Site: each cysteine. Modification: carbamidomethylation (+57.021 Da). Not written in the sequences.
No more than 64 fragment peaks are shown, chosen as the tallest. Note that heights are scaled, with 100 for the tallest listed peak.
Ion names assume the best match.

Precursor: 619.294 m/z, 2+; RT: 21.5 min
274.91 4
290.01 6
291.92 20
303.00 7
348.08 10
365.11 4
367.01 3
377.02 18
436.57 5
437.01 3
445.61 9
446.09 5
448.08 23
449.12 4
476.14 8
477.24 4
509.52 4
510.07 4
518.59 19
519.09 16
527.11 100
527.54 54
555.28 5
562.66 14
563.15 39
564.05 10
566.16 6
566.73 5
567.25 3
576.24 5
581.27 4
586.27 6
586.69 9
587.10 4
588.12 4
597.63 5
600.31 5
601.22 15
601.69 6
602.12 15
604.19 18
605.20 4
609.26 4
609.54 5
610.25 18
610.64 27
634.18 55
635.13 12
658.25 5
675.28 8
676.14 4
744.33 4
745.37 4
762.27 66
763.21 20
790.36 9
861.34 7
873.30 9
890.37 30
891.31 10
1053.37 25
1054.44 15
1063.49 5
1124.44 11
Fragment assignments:
290.01 → y2
348.08 → b3
377.02 → y3
445.61 → y8 2+
448.08 → y4
449.12 → y4 isotope
476.14 → b4
527.11 → y9 2+
562.66 → y10 2+
563.15 → y5
564.05 → y5 isotope
576.24 → a5
586.27 → b5-H2O
604.19 → b5
605.20 → b5 isotope
610.25 → p-H2O 2+
634.18 → y6
635.13 → y6 isotope
658.25 → b6-NH3
675.28 → b6
676.14 → b6 isotope
744.33 → y7-H2O
762.27 → y7
763.21 → y7 isotope
790.36 → b7
861.34 → b8
873.30 → y8-NH3
890.37 → y8
891.31 → y8 isotope
1053.37 → y9
1054.44 → y9 isotope
1063.49 → b10
1124.44 → y10
Possible identities: {"IAYQQADASDR": 0.99}
Formula: C51H80N16O20
Calculated monoisotopic mass: 1236.5735 Da
Matched intensity: 68%
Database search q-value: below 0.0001
Residues whose order the peaks leave open: none

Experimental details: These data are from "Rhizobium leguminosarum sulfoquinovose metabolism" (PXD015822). The sample originates from Rhizobium cf. leguminosarum. The sample: material: whole cell lysate; treatment: sulfoquinovose. The proteins were cleaved with trypsin. Fragmentation by CID; spectra measured on LTQ Orbitrap Elite. Fragment m/z values are accurate only to about 0.5.